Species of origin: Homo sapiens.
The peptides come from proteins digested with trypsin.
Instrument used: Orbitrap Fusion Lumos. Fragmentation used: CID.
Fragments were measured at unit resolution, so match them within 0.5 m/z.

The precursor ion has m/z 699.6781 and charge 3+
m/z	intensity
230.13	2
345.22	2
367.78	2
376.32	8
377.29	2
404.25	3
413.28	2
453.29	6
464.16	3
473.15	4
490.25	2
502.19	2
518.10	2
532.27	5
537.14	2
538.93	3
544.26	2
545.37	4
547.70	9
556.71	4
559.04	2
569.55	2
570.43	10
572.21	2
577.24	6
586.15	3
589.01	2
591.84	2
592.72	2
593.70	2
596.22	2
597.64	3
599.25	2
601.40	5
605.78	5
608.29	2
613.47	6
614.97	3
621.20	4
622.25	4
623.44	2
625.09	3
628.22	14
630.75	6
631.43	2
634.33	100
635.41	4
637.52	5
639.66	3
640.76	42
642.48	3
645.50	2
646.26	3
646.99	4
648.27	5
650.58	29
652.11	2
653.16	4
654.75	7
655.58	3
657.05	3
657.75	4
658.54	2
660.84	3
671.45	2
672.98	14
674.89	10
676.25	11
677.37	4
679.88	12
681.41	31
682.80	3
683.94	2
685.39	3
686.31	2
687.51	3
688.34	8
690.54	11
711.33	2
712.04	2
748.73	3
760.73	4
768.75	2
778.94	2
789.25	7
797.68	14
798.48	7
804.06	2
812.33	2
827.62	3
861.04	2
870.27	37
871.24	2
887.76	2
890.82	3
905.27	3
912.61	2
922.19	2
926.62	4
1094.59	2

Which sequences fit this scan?
(tmt)-DARS(ph)PS(ph)PAHIVSNK(tmt), 0.99

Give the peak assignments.
676.25	y4
789.25	y5 +I
1094.59	y8 +PAH
547.70	y8 2+
679.88	y10 2+ +PS(ph)
586.15	b8 2+
654.75	b9 2+ +H
905.27	b6-H3PO4
453.29	b6-H3PO4 2+
537.14	b8-H3PO4 2+
605.78	b9-H3PO4 2+
712.04	b11-H3PO4 2+
677.37	y4 iso1

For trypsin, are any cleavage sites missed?
The count is 1, after R3.

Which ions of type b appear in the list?
b8 and b9.

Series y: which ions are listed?
y4, y5, y8 and y10.